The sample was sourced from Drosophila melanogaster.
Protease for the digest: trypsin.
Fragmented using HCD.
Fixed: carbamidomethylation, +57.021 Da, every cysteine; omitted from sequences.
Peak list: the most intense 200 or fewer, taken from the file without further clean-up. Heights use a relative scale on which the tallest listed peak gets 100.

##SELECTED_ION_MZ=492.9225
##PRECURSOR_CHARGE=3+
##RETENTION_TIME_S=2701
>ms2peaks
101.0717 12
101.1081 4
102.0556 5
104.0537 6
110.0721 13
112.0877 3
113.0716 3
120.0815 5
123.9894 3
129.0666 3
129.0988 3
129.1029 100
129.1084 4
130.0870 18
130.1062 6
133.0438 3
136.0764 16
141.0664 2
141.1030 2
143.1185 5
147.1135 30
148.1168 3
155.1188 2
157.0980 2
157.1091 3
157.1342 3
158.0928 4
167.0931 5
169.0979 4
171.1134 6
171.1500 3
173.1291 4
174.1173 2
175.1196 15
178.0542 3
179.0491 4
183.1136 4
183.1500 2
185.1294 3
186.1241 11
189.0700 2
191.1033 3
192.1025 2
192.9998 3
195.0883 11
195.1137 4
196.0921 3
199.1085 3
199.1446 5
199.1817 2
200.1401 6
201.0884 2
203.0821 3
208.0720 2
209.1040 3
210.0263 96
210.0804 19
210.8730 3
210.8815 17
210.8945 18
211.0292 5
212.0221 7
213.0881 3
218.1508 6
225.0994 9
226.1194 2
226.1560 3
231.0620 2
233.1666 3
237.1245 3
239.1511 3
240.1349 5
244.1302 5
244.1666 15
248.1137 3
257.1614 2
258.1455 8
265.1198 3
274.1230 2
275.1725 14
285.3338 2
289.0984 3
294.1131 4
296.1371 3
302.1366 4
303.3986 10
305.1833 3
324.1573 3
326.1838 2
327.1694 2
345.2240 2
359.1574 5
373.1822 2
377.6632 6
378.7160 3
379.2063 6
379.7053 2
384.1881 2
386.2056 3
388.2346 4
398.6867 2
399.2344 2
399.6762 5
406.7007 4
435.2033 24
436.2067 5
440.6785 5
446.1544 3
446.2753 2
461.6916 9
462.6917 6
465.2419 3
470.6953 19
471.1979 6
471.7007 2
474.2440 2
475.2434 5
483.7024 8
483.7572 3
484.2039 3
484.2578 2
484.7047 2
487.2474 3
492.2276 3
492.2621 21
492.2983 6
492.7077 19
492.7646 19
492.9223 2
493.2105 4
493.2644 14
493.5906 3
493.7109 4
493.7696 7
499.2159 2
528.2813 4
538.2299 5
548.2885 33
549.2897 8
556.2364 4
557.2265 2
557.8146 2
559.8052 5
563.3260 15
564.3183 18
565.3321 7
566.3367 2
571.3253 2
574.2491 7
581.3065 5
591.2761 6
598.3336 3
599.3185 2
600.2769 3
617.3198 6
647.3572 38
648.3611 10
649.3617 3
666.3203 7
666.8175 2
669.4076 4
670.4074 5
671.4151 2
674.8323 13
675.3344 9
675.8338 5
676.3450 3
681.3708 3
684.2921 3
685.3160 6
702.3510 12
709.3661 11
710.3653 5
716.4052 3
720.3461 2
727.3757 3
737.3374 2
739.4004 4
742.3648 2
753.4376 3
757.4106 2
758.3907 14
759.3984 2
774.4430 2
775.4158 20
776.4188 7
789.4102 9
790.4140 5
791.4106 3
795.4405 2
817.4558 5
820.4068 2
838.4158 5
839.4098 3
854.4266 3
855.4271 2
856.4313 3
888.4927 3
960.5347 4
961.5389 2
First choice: KDDGTGKQVLCGAK
How sure: very strong
Other candidates: n/a
Molecular formula: C60H105N19O22S; Calculated mass: 1475.7402 Da; Measured neutral mass: 1475.746 Da; Order taken from the database: G4-T5
Annotated peaks: y1 = 147.1135, y2 = 218.1508, y3 = 275.1725, y4 = 435.2033, y5 = 548.2885, y6 = 647.3572, y7 = 775.4158, y9 = 960.5347, y11 2+ = 559.8052, y12 2+ = 617.3198, y13 2+ = 674.8323, b2 = 244.1302, b3 = 359.1574, b6 = 574.2491, b7 = 702.3510, b9 2+ = 465.2419, y1-H2O = 129.1029, y1-NH3 = 130.0870, y2-H2O = 200.1401, y3-H2O = 257.1614, y3-NH3 = 258.1455, y7-NH3 = 758.3907, y13-NH3 2+ = 666.3203, b2-H2O = 226.1194, b5-H2O = 499.2159, b6-H2O = 556.2364, b6-NH3 = 557.2265, b7-NH3 = 685.3160, b8-H2O 2+ = 406.7007, a1 = 101.1081, prec-NH3 3+ = 487.2474, prec 3+ = 492.9223, int CGA = 289.0984, immonium Q = 101.0717, immonium C(cam) = 133.0438, y1-H2O iso1 = 130.1062, y1 iso1 = 148.1168, y4 iso1 = 436.2067, y5 iso1 = 549.2897, y6 iso1 = 648.3611, y6 iso2 = 649.3617, y13-NH3 2+ iso1 = 666.8175, y13 2+ iso1 = 675.3344, y13 2+ iso2 = 675.8338, y7-NH3 iso1 = 759.3984, y7 iso1 = 776.4188, y9 iso1 = 961.5389